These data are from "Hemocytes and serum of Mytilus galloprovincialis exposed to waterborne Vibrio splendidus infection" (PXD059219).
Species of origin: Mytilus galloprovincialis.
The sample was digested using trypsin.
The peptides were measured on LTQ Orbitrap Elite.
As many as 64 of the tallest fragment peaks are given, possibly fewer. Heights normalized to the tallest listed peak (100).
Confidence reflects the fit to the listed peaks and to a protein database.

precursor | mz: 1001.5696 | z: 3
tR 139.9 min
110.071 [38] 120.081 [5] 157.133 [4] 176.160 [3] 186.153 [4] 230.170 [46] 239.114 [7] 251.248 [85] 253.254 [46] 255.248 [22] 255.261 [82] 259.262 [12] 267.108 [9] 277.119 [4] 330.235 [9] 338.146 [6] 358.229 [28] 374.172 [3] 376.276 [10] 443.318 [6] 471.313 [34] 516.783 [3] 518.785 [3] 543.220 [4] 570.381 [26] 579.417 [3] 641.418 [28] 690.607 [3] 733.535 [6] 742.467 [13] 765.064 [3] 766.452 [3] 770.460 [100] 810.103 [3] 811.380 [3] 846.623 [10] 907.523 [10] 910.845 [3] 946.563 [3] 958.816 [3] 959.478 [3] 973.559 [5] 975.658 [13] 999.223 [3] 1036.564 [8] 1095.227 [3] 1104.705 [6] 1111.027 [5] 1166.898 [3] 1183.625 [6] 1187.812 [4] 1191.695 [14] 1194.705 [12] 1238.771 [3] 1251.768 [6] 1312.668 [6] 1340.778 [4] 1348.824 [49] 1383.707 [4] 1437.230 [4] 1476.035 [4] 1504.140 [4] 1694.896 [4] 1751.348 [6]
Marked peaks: immonium H (110.071); immonium F (120.081); whole tag (230.170); internal EH-CO (239.114); internal EH (267.108); internal EF (277.119); a1 (330.235); internal AEH (338.146); b1 (358.229); internal PFE (374.172); y1 (376.276); a2 (443.318); b2 (471.313); b7²⁺ (518.785); internal EHEF (543.220); b3 (570.381); b4 (641.418); y2 (733.535); a5 (742.467); b5 (770.460); y3 (846.623); b6 (907.523); internal PFEELK[+229.1629] (973.559); y4 (975.658); b7 (1036.564); y5 (1104.705); b8 (1183.625); y6 (1251.768); b9 (1312.668); y7 (1348.824); b10 (1383.707)
Sequence: [+229.1629]-QIVAEHEFEAGTLPFEELK[+229.1629]K[+229.1629], 99%
Mods: a TMT 6/10/11-plex tag on the N-terminus, a TMT 6/10/11-plex tag on K19 and a TMT 6/10/11-plex tag on K20 | Elemental formula: C130[13C]12H223N28[15N]3O39 | Monoisotopic mass: 3001.6733 Da | Precursor mass error: +4.5 ppm | Explained intensity: 58% | Bond coverage: 17 of 19 | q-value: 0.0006 | Order not fixed by the main ion series: G11-L13